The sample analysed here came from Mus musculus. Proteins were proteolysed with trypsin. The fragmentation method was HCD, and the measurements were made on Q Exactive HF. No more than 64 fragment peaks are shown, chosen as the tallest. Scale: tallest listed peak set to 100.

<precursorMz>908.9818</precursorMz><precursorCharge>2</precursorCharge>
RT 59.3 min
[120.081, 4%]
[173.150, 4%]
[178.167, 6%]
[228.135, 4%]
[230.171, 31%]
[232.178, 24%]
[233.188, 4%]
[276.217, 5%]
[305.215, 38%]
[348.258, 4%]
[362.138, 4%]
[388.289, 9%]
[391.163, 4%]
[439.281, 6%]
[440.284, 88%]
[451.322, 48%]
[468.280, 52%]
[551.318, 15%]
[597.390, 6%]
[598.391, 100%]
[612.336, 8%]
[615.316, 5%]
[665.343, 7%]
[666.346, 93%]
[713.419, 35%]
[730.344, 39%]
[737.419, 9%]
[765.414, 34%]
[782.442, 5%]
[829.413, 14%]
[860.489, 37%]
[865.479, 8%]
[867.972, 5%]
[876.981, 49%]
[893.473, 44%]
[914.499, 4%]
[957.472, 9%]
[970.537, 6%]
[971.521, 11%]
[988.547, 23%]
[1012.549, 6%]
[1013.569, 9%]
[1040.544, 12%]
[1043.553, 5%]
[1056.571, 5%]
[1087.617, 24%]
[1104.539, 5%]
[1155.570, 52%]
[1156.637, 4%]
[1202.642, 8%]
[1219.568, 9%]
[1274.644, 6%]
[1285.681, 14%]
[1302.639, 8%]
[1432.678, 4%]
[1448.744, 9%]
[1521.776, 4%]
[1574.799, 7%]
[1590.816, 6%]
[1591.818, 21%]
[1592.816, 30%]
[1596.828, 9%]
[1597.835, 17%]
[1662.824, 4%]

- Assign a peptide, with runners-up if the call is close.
  (+304.21)-YM(+15.99)DVQFDFK(+304.21)
How sure: secure, 99%
Next best: none

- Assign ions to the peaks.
  120.081 immonium F, 228.135 int. VQ, 305.215 whole tag, 362.138 int. M(+15.99)DV, 391.163 int. QFD, 440.284 a1, 451.322 y1, 468.280 b1, 551.318 b2-CH4SO, 598.391 y2, 615.316 b2, 666.346 b3-CH4SO, 713.419 y3, 730.344 b3, 765.414 b4-CH4SO, 829.413 b4, 860.489 y4, 876.981 precursor-CH4SO^2, 893.473 b5-CH4SO, 957.472 b5, 970.537 y5-H2O, 971.521 y5-NH3, 988.547 y5, 1040.544 b6-CH4SO, 1087.617 y6, 1104.539 b6, 1155.570 b7-CH4SO, 1202.642 y7, 1219.568 b7, 1285.681 y8-CH4SO, 1302.639 b8-CH4SO

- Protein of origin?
  Unconventional myosin-Ic (Myo1c, Q9WTI7), residues 201 to 209.

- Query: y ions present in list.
  y1, y2, y3, y4, y5, y6 and y7.